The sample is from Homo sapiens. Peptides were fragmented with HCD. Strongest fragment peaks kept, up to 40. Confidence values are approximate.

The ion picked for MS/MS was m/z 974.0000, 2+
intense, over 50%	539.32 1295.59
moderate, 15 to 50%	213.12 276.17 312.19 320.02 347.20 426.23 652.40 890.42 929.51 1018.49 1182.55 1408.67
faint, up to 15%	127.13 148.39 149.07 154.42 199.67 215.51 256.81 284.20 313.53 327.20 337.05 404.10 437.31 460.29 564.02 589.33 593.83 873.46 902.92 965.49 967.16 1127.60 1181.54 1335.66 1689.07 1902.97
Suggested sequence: [+42.0106]-AVVNLINYQDDAELATR - strong, 90%
Mods: acetylation on the N-terminus
Molecular formula: C84H135N23O30
Error: +5.6 ppm
Source protein: Catenin beta-1 (CTNNB1, P35222)
Order taken from the database: A1-V2, D10-A12, T16-R17
Fragment annotation:
  276.17 y2 +TR
  347.20 y3 +A
  460.29 y4 +L
  589.33 y5 +E
  890.42 y8 +DDA
  1018.49 y9 +Q
  1181.54 y10 +Y
  1295.59 y11 +N
  1408.67 y12 +I
  213.12 b2 +[+42.0106]-AV
  312.19 b3 +V
  426.23 b4 +N
  539.32 b5 +L
  652.40 b6 +I
  929.51 b8 +NY
  284.20 a3
  965.49 precursor-NH3++
  327.20 internal VNL
  1182.55 y10 13C